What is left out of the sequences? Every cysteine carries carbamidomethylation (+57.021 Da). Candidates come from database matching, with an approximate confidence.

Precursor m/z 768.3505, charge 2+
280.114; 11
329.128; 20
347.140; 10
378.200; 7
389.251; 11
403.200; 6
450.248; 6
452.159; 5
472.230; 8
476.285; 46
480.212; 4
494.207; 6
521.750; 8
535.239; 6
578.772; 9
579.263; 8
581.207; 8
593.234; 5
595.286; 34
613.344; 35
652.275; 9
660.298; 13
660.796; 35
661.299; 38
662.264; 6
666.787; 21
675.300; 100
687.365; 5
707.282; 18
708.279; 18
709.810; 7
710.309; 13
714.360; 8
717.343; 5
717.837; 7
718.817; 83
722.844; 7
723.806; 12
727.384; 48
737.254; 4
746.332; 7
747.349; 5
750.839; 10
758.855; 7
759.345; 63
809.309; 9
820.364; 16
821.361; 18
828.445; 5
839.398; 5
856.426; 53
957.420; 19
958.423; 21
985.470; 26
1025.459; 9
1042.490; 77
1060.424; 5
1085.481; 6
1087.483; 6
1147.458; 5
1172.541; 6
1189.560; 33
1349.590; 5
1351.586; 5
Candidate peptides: {"VSCFGEENHSTLR": "very strong, 99%"}
Elemental formula: C63H98N20O23S; Matched intensity: 66%; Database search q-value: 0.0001; Order not fixed by the main ion series: T11-R13
Ions assigned: b3-H2O (329.13), b3 (347.14), y3 (389.25), SCFG internal (452.16), y4 (476.29), b4 (494.21), y9^2 (521.75), y10^2 (595.29), y5 (613.34), b6-H2O (662.26), y11-NH3^2 (666.79), y11^2 (675.30), y12-H2O^2 (709.81), y12-NH3^2 (710.31), y12^2 (718.82), y6 (727.38), p-H2O^2 (759.35), b7 (809.31), y7-NH3 (839.40), y7 (856.43), y8 (985.47), y9-NH3 (1025.46), y9 (1042.49), b9 (1060.42), b10 (1147.46), y10-NH3 (1172.54), y10 (1189.56), y11 (1349.59)
Probable co-eluting peptide: TIYAQHLNEECR [z=2] - b3 (378.20), y4 (593.23), y5 (707.28), b6 (714.36), y6 (820.36), y7 (957.42), y8 (1085.48)

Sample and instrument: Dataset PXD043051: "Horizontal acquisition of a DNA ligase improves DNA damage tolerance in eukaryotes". Species of origin: Adineta vaga. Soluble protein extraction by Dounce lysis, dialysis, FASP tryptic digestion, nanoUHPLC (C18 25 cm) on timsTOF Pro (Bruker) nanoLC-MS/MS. Recorded for this sample: material: whole animal soluble protein extract. The digest was prepared with trypsin. Mass spectrometer used: timsTOF Pro.